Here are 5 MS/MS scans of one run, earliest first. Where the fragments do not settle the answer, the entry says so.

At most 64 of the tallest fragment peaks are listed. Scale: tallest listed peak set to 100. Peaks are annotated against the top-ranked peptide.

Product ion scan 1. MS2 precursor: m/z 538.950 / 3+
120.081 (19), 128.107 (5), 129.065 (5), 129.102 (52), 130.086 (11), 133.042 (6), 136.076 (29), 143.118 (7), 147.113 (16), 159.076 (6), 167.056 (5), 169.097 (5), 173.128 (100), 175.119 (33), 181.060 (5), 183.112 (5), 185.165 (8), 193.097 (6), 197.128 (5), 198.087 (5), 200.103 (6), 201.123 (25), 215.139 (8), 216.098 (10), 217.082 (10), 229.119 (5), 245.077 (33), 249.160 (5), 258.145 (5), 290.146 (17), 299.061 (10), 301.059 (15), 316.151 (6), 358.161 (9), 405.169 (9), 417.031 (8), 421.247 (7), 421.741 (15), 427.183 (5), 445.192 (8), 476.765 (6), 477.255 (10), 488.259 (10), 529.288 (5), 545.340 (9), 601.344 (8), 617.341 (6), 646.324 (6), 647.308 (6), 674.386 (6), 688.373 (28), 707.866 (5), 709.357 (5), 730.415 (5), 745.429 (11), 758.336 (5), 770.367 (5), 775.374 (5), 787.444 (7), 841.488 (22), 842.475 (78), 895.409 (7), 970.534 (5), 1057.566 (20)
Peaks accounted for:
internal PA	169.097
a2	173.128
y1	175.119
b2-H2O	183.112
internal SQ-H2O	198.087
b2	201.123
internal SQ	216.098
internal DE-CO	217.082
internal LD	229.119
internal DE	245.077
b3	316.151
internal LDE	358.161
y7^2	421.741
b4-H2O	427.183
b4	445.192
y8-H2O^2	476.765
y8-NH3^2	477.255
y9^2	529.288
y4	545.340
y5	674.386
y12^2	707.866
y6	745.429
y7	842.475
y8	970.534
y9	1057.566
Interpretation: SLDEISQPAQ[Deamidated]ELKR - 99%

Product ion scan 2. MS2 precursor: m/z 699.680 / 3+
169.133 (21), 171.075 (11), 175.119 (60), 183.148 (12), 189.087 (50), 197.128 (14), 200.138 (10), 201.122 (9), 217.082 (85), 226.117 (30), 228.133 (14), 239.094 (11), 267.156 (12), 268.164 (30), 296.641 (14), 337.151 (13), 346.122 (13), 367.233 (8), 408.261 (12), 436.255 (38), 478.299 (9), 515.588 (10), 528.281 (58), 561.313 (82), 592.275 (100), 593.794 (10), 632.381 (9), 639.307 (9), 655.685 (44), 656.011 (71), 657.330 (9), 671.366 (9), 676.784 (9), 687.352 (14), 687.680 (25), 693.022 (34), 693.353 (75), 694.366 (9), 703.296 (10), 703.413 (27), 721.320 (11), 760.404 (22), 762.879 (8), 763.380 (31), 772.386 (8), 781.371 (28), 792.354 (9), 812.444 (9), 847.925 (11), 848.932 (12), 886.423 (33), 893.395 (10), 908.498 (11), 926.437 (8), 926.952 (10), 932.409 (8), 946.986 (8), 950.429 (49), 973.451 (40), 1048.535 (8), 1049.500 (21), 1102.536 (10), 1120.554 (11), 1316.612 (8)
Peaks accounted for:
a2	189.087
b2	217.082
internal PGA	226.117
internal AVG	228.133
internal PVA	268.164
y6^2	296.641
b3	346.122
internal PVAV	367.233
internal PGAPL	436.255
internal PLPVA	478.299
y6-CH4SO	528.281
y6	592.275
y7-H2O	703.296
y7	721.320
b8	781.371
y8	792.354
y10-CH4SO	886.423
y9	893.395
y10-H2O	932.409
y10	950.429
b11	1048.535
y11	1049.500
y12-H2O	1102.536
Interpretation: SEEPGAPLPVAVGTAEPGGSM[Oxidation]K - 90%

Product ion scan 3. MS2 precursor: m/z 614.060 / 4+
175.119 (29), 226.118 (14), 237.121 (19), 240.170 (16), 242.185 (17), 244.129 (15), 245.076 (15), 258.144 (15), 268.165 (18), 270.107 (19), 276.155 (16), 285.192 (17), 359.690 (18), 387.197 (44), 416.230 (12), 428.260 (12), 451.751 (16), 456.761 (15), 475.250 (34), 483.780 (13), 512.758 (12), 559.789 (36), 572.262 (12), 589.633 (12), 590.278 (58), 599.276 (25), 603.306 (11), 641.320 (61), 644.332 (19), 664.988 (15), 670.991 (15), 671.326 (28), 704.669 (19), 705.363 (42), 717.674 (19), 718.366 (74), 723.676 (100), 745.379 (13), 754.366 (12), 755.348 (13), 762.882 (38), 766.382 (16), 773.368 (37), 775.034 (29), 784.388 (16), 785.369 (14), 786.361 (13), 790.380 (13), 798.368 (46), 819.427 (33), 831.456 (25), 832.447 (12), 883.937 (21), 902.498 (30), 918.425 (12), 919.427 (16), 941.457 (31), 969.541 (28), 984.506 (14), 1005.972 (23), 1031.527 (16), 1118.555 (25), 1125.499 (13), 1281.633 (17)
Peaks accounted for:
internal LK	242.185
internal DK	244.129
internal ED	245.076
y2-H2O	258.144
b2-NH3	268.165
y2	276.155
b2	285.192
y6^2	359.690
y7^2	416.230
y8^2	451.751
y4	475.250
y10^2	559.789
y5-H2O	572.262
y15^3	589.633
y5	590.278
y11^2	641.320
y17^3	670.991
y17^3 13C	671.326
y18^3	704.669
y12^2	705.363
y6	718.366
y19^3	723.676
y13-NH3^2	754.366
y13^2	762.882
y20^3	766.382
b7-H2O	798.368
y14^2	819.427
y7	831.456
y15^2	883.937
y8	902.498
y16^2	941.457
y17^2	1005.972
y9	1031.527
y10	1118.555
y11	1281.633
Interpretation: [Carbamyl]-LKGTEDELDKYSEALKDAQEK - 98%

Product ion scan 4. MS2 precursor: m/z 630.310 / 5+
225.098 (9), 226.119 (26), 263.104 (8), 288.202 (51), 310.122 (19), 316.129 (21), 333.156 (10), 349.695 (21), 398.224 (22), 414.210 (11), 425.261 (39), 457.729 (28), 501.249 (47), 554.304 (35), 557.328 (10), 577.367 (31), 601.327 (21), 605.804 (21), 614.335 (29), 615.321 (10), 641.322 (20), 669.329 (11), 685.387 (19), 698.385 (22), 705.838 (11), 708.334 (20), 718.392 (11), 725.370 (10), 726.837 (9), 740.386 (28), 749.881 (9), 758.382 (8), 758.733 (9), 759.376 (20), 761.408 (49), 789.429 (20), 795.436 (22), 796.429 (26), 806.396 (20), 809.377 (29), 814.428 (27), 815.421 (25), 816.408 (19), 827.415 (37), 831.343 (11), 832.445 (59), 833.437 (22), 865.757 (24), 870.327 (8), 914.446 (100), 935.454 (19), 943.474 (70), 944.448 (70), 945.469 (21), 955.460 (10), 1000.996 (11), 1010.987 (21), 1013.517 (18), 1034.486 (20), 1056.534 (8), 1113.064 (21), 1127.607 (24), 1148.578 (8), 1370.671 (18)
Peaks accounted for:
y2	288.202
y6^2	414.210
y3	425.261
y7^2	457.729
b10-H2O^2	501.249
y4	554.304
b7-H2O	718.392
y5	740.386
y12^2	749.881
y13-H2O^2	806.396
y6	827.415
y7	914.446
y15-H2O^2	935.454
y15^2	944.448
y16^2	1000.996
y8	1013.517
y11	1370.671
Interpretation: LTLSHPSDAPQIQ[Deamidated]EMKEDLVSSWEHIR - 50% / LTLSHPSDAPQIQEMKEDLVSSWEHIR selected as M+1 - 40%

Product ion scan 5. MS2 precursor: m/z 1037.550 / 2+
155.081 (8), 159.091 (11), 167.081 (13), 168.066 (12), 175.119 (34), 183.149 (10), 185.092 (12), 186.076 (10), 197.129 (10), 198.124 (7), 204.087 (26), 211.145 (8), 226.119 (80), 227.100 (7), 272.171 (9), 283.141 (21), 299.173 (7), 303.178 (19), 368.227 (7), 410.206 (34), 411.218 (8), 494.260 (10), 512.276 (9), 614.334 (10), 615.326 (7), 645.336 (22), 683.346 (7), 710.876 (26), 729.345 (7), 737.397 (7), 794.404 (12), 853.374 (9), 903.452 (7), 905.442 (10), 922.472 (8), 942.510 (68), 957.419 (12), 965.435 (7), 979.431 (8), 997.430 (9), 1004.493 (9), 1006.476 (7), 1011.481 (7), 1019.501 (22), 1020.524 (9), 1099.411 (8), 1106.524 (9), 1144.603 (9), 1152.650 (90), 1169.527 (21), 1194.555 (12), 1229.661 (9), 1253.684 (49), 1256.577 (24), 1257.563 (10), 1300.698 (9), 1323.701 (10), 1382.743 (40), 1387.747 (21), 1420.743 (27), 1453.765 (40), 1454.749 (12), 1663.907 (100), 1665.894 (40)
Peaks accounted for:
b2-H2O	167.081
y1	175.119
internal PL-CO	183.149
b2	185.092
internal PQ-CO	198.124
internal PL	211.145
internal PQ	226.119
internal PE	227.100
y2	272.171
b4	410.206
y5	645.336
y12-NH3^2	683.346
b9-H2O	903.452
y8	942.510
y10	1152.650
y11	1253.684
y12	1382.743
y13	1453.765
y15	1663.907
Interpretation: PSPQPLAETPIPSLPEFPR selected as M+1 - 90%

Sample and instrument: Sample source (organism): Homo sapiens. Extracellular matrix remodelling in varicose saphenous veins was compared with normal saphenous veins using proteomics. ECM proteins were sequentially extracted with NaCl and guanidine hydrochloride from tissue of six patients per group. Conditions of this sample: material: saphenous vein tissue; clinical group: normal saphenous vein; extract: 4 M guanidine hydrochloride extract. Peptides were generated by digestion with trypsin. Fragmented using HCD.